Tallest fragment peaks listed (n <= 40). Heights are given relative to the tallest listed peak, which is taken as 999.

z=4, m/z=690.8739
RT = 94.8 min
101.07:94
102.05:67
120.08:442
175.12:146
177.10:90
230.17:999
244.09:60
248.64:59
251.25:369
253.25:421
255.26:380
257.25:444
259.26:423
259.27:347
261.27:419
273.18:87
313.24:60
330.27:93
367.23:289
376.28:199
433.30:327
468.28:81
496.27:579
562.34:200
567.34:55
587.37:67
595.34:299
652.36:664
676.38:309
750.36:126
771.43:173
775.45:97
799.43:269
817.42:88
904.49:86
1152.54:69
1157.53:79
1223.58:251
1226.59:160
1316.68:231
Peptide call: (tmt)-HEVGFQDDTQK(tmt)IEVNEGK(tmt), 0.99
PTMs: a TMT 6/10/11-plex tag on the N-terminus, a TMT 6/10/11-plex tag on K11 and a TMT 6/10/11-plex tag on K18 | Elemental formula: C112[13C]12H197N28[15N]3O39 | Calculated mass: 2759.4699 Da | Precursor error: -1.2 ppm | Source protein: Endoplasmic reticulum-Golgi intermediate compartment protein 1 (MGAL_10B013827, A0A8B6EDP9) | Location: 95-112 | Protein's organism: Mytilus galloprovincialis
Ions assigned: imm(Q) = 101.07 | imm(E) = 102.05 | imm(F) = 120.08 | tag ion = 230.17 | internal QD = 244.09 | b(2)^2+ = 248.64 | b(1) = 367.23 | y(1) = 376.28 | y(2) = 433.30 | a(2) = 468.28 | b(2) = 496.27 | y(3) = 562.34 | a(3) = 567.34 | internal TQK(tmt) = 587.37 | b(3) = 595.34 | b(4) = 652.36 | y(4) = 676.38 | a(5) = 771.43 | y(5) = 775.45 | b(5) = 799.43 | y(6) = 904.49 | b(8) = 1157.53

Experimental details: Species: Mytilus galloprovincialis. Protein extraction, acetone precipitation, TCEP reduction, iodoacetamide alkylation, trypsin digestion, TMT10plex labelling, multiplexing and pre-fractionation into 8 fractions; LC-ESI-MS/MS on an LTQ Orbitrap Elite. Sample details: material: oocytes; multiplexed conditions: seawater control, DMSO 1.5 M, ethylene glycol 1.5 M, each cryoprotectant with flash freezing or monitored slow freezing; fraction: 3. Enzyme used for proteolysis: trypsin. Mass spectrometer used: LTQ Orbitrap Elite.